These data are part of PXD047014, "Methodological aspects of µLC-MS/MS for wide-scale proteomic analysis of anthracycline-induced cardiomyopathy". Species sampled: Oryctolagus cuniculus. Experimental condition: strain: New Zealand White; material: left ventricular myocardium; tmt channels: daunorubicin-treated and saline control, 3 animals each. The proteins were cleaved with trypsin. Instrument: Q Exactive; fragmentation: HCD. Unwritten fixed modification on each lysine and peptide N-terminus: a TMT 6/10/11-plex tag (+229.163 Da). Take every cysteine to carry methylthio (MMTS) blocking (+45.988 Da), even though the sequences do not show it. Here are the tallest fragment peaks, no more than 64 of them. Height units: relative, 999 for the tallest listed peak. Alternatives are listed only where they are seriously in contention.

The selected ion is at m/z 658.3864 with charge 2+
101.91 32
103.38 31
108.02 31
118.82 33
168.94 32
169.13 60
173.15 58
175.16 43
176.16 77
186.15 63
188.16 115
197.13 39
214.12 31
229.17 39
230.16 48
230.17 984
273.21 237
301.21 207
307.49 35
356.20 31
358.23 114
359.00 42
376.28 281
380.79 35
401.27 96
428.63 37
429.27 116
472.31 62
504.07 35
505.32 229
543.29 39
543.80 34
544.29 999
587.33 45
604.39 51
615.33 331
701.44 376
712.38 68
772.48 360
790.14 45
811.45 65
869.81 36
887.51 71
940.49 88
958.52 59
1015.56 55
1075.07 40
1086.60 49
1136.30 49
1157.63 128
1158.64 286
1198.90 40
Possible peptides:
#1 AGADAPVEK | high, 99%
PTMs: only the fixed ones
Chemical formula: C52[13C]8H100N12[15N]2O18
Theoretical neutral mass: 1314.7549 Da
Precursor error: +2.5 ppm
Intensity explained: 74%
Cleavages seen: 8 of 8
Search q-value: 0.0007
Neutral mass: 1314.758 Da
Termini: one end was not made by the enzyme
What each peak is: {"y1": 376.28, "y2": 505.32, "y3": 604.39, "y4": 701.44, "y5": 772.48, "y6": 887.51, "y8": 1015.56, "b1": 301.21, "b2": 358.23, "b3": 429.27, "b4": 544.29, "b5": 615.33, "b6": 712.38, "b7": 811.45, "b8": 940.49, "a1": 273.21, "a3": 401.27, "a5": 587.33, "internal PV-CO": 169.13, "internal PV": 197.13, "tag ion": 230.17}